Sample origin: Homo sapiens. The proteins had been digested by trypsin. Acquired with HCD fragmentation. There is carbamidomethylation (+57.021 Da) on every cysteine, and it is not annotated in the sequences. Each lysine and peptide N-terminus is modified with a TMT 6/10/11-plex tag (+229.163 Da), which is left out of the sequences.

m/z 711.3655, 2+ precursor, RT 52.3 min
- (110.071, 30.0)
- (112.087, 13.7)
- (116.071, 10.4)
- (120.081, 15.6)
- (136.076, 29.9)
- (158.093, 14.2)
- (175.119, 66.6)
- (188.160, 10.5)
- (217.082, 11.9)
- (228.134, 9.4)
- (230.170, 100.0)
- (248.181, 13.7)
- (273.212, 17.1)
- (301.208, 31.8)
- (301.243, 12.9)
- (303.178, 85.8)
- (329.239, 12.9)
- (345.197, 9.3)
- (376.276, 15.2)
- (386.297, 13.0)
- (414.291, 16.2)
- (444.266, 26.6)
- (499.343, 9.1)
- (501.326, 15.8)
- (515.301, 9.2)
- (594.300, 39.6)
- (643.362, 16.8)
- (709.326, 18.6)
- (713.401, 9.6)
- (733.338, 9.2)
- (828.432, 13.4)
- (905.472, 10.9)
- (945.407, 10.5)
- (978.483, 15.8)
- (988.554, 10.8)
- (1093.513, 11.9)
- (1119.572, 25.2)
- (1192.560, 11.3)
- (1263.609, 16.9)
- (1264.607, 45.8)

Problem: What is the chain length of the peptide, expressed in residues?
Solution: It has 11 residues.

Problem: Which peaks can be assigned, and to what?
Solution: [(175.119, "y1 +R"), (594.300, "y5"), (709.326, "y6 +D"), (301.208, "b1 +A"), (414.291, "b2 +L"), (501.326, "b3 +S"), (713.401, "b5 +PD"), (828.432, "b6 +D"), (158.093, "y1-NH3"), (273.212, "a1"), (386.297, "a2"), (112.087, "immonium R-NH3"), (120.081, "immonium F"), (230.170, "tag ion")]

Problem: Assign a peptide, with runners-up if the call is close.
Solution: ALSPDDGTNFR - near certain, 99%